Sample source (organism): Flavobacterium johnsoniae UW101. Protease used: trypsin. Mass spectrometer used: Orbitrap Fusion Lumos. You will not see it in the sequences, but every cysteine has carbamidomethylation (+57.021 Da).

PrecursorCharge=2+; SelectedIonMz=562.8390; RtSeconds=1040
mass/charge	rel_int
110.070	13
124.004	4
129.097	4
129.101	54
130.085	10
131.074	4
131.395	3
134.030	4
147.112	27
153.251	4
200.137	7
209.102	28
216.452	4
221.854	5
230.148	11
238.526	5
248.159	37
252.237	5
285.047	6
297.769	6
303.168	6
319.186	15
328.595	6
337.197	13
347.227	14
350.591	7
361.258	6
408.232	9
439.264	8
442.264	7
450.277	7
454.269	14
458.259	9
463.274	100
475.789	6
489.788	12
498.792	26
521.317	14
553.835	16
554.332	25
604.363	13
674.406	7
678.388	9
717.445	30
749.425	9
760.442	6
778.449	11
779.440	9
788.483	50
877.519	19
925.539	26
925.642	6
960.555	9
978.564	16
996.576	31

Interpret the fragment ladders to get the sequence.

In neutral form, the 2+ precursor at m/z 562.8390 has a mass of 1123.663 Da.

y series, C-terminal end first, starting from the mass of water plus a proton (19.018):
y1 147.112: +128.094 = K
y2 248.159: +101.047 = T
y3 347.227: +99.068 = V
y5 604.363: +257.136 = possibly A + W, or E + K, or R + T
y6 717.445: +113.082 = L/I
y7 788.483: +71.038 = A
y8 925.539: +137.056 = H
y9 996.576: +71.037 = A
Intact peptide (MH+) less the final y ion: 128.09 = K

Beginning at a proton (1.007), read the b ions from the N-terminus:
b2 200.137: +199.130 = possibly A + K
b3 337.197: +137.060 = H
b4 408.232: +71.035 = A
b5 521.317: +113.085 = L/I
b7 778.449: +257.132 = possibly A + W, or E + K, or R + T
b8 877.519: +99.070 = V
b9 978.564: +101.045 = T
Step from the final b ion to the whole peptide (MH+ - H2O): 128.10 = K

The steps fix KAHAL[257.132]VTK, where a mass stands for residues that they leave open. Read L as L or I.

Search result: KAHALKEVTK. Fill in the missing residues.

KE accounts for the 257.132 gap (calc. 257.138).
The whole peptide comes to 1123.671 Da, against 1123.663 measured.

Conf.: confident, 99%
Peaks accounted for:
m/z 110.070: immonium H
m/z 129.101: y1-H2O
m/z 130.085: y1-NH3
m/z 147.112: y1
m/z 200.137: b2
m/z 209.102: AH internal
m/z 230.148: y2-H2O
m/z 248.159: y2
m/z 319.186: b3-H2O
m/z 337.197: b3
m/z 347.227: y3
m/z 408.232: b4
m/z 439.264: b8^2
m/z 442.264: ALKE internal
m/z 450.277: HALK internal
m/z 454.269: y8-H2O^2
m/z 458.259: y4-H2O
m/z 463.274: y8^2
m/z 489.788: b9^2
m/z 498.792: y9^2
m/z 521.317: b5
m/z 553.835: precursor-H2O^2
m/z 604.363: y5
m/z 717.445: y6
m/z 760.442: b7-H2O
m/z 778.449: b7
m/z 788.483: y7
m/z 877.519: b8
m/z 925.539: y8
m/z 960.555: b9-H2O
m/z 978.564: b9
m/z 996.576: y9